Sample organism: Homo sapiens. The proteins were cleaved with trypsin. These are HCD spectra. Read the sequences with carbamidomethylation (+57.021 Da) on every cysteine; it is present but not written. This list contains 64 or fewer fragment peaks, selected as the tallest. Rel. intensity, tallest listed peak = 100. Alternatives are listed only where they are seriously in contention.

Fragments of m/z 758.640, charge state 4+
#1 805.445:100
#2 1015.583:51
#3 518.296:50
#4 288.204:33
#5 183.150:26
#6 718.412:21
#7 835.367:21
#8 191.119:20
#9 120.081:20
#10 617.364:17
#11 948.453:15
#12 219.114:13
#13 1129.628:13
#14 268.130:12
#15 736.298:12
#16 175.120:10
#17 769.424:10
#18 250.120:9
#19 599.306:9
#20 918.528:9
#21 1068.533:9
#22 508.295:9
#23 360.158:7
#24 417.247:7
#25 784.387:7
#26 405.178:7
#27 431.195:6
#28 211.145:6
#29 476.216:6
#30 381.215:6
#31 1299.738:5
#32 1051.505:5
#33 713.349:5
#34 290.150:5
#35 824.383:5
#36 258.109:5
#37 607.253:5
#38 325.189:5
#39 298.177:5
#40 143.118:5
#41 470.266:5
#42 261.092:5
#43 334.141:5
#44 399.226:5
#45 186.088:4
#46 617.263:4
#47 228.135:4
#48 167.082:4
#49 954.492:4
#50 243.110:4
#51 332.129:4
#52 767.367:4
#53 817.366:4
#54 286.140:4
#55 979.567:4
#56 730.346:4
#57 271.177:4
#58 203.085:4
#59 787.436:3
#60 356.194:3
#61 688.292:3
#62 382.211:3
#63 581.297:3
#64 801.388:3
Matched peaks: y1 +R = 175.120, y2 +L = 288.204, y3 +E = 417.247, y4 +T = 518.296, y5 +V = 617.364, y6 +T = 718.412, y7 +S = 805.445, y8 +I = 918.528, y9 +P = 1015.583, y9++ = 508.295, y10 +N = 1129.628, y12 +GL = 1299.738, b2 +AF = 219.114, b3 +A = 290.150, b4 +D = 405.178, b5 +A = 476.216, b6 +M = 607.253, b7 +E = 736.298, b8 +V = 835.367, b9 +I = 948.453, y2-NH3 = 271.177, y7-H2O = 787.436, b8-H2O = 817.366, a2 = 191.119, int. IP-CO = 183.150, int. AM = 203.085, int. IP = 211.145, int. LN = 228.135, int. ADA = 258.109, int. ME = 261.092, int. PST-H2O = 268.130, int. PST = 286.140, int. IPS = 298.177, int. LNP = 325.189, int. AME = 332.129, int. FAD = 334.141, int. AGLN = 356.194, int. MEV = 360.158, int. GLNP = 382.211, int. IPST = 399.226, int. AMEV = 431.195, int. PSTLA = 470.266, int. PSTLAE = 599.306, imm. F = 120.081
Candidate: AFADAMEVIPSTLAEN(deam)AGLNPISTVTELR
Confidence in the match: 95%
PTMs: deamidation on N16; Molecular formula: C132H215N33O46S; Calculated mass: 3030.5220 Da; Share of listed intensity explained: 85%; Bond coverage: 19 of 28; From protein: T-complex protein 1 subunit delta (CCT4, P50991); Taxon: Homo sapiens; Order not fixed by the main ion series: A1-F2, P10-A17, G18-L19